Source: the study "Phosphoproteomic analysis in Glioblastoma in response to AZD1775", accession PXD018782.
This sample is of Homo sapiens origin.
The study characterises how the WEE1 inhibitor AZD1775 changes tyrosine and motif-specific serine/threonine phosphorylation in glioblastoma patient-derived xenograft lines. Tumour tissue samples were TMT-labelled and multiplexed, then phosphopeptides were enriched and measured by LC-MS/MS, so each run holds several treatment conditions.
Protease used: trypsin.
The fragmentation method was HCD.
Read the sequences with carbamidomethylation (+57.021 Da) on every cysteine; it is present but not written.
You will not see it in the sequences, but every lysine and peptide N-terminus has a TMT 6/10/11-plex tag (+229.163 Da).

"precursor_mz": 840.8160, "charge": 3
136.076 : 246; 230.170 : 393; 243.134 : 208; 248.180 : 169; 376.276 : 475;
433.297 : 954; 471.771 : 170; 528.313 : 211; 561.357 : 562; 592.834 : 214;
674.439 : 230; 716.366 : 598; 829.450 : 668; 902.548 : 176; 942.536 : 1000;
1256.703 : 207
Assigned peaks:
- 376.28: y1 +K
- 433.30: y2 +G
- 561.36: y3 +Q
- 674.44: y4 +I
- 902.55: y6 +DI
- 716.37: b4
- 829.45: b5 +L
- 942.54: b6 +I
- 243.13: internal LE
- 136.08: imm Y
- 230.17: whole tag
Ranking: {"ELEDLIIEAVYTDIIQGK": 0.90}
Mods: only the fixed ones; Elemental formula: C109[13C]8H192N22[15N]2O36; Error: +4.8 ppm; Explained intensity: 85%; Bonds covered: 8 of 17; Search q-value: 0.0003; Species: Homo sapiens